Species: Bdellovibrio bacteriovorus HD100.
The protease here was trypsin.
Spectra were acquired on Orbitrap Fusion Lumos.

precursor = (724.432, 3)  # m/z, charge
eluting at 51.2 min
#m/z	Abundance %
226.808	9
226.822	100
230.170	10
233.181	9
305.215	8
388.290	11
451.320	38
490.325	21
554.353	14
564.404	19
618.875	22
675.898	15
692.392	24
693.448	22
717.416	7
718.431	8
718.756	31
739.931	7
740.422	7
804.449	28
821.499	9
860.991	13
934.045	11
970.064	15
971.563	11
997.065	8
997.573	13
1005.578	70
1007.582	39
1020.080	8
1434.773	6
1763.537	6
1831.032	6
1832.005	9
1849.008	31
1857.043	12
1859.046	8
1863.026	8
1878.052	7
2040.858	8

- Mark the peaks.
  * 451.320 = y1 +K(tmtpro)
* 564.404 = y2 +L
* 693.448 = y3 +E
* 821.499 = y4 +Q
* 1434.773 = y9
* 490.325 = b3 2+ +(tmtpro)-K(tmtpro)LE
* 554.353 = b4 2+ +Q
* 618.875 = b5 2+ +E
* 675.898 = b6 2+ +N
* 739.931 = b7 2+ +Q
* 804.449 = b8 2+ +E
* 860.991 = b9 2+ +L
* 718.431 = p-H2O 3+
* 718.756 = p-NH3 3+
* 305.215 = intact tag

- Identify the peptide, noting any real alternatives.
  1) (tmtpro)-K(tmtpro)LEQENQELK(tmtpro) 99%

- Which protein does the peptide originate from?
  Cell wall surface anchor family protein (Bd2582, Q6MK32), residues 1393 to 1402.

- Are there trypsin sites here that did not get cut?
  1 in total, after K1.